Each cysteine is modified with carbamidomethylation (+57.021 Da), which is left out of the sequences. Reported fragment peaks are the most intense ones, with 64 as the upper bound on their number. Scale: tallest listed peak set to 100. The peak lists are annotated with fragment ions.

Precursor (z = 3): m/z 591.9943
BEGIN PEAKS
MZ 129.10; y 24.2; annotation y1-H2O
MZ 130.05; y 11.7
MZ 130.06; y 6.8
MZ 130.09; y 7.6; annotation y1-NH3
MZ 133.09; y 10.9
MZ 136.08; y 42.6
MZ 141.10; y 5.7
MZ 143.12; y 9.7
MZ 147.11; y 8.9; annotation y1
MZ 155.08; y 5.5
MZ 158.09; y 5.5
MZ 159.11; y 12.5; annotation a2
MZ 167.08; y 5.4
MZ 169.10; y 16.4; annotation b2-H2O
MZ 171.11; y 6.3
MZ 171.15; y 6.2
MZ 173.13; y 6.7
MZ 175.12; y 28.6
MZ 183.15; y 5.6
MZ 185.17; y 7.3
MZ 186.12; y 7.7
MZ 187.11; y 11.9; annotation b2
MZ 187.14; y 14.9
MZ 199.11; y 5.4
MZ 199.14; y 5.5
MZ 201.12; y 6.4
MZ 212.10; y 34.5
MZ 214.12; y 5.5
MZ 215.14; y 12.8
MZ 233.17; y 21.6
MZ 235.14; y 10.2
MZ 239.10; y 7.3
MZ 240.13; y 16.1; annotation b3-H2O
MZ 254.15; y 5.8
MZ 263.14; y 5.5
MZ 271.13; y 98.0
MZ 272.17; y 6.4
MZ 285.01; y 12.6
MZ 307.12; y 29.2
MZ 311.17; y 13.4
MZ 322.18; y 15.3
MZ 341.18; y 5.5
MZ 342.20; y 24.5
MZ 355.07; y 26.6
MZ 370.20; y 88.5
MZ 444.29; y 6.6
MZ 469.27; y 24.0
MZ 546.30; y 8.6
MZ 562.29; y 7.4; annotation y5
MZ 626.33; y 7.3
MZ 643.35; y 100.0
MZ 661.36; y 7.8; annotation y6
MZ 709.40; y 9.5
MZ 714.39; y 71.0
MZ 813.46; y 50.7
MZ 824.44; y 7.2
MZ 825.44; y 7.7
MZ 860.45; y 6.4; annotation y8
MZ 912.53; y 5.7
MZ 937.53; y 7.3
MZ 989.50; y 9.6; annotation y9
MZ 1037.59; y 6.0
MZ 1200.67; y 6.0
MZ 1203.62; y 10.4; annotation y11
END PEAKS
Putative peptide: VSAVTLTIEAQVGKDDK [90%]
Formula: C76H132N20O28
Mass error: +5.1 ppm
Intensity explained: 13%
Bonds covered: 7 of 16
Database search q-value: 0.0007
Protein: Large ribosomal subunit protein bL9 (rplI, A0A0K2G6G8)
Species: Nitrospira moscoviensis
Neutral mass: 1772.961 Da

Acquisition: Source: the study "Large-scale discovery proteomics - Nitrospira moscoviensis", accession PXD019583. The sample originates from Nitrospira moscoviensis. The sample: strain: M-1; genome: NZ_CP011801.1; material: cells; medium: NOB mineral salts medium with nitrite; setting: membrane bioreactor, steady state; extract: membrane protein fraction (DDM solubilised). Proteins were digested with trypsin. The instrument in this experiment was Q Exactive.